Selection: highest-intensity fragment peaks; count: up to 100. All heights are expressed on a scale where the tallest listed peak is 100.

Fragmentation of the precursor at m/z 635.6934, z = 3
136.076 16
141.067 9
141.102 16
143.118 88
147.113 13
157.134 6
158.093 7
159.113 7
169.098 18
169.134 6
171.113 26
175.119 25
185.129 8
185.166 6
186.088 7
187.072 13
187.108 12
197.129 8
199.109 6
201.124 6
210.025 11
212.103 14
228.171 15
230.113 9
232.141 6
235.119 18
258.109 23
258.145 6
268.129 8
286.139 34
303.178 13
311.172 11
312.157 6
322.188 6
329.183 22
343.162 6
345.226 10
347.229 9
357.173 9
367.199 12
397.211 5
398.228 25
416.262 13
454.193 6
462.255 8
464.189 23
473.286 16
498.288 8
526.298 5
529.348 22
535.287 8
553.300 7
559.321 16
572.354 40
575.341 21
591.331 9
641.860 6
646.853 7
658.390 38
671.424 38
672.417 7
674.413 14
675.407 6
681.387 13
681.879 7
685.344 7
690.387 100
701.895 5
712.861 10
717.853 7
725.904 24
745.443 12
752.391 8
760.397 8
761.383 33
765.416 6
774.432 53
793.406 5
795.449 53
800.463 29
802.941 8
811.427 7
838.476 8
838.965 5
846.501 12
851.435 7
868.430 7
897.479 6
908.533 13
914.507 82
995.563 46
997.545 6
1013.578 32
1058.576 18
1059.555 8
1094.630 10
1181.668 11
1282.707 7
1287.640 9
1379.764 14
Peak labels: 175.119 is y1 +R, 232.141 is y2 +G, 303.178 is y3 +A, 416.262 is y4 +I, 529.348 is y5 +L, 1181.668 is y11, 591.331 is y11^2, 1282.707 is y12 +T, 641.860 is y12^2, 1379.764 is y13 +P, 690.387 is y13^2, 725.904 is y14^2 +A, 774.432 is y15^2 +P, 187.108 is b2 +SV, 526.298 is b5 +K[Carbamyl]PA, 158.093 is y1-NH3, 681.387 is y13-H2O^2, 681.879 is y13-NH3^2, 169.098 is b2-H2O, 159.113 is a2, 367.199 is int. PAPT
Peptide call: SVK[Carbamyl]PAPTTVSIHDLIAGR (possible) / [Carbamyl]-SVKPAPTTVSIHDLIAGR (unlikely)
Measured neutral mass: 1904.058 Da

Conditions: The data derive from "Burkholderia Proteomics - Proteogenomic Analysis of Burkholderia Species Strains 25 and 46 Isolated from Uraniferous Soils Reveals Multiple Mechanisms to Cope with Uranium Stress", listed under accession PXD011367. The sample is from Burkholderia sp. H5.7(2011). Experimental condition: strain: SRS-46; genome: SAMN08567954; material: cells; treatment: uranyl nitrate; dose: 1000 µM uranium; time: 1 day; medium: 4 M medium with 0.04% yeast extract. Protease used: trypsin. Data acquired on Q Exactive.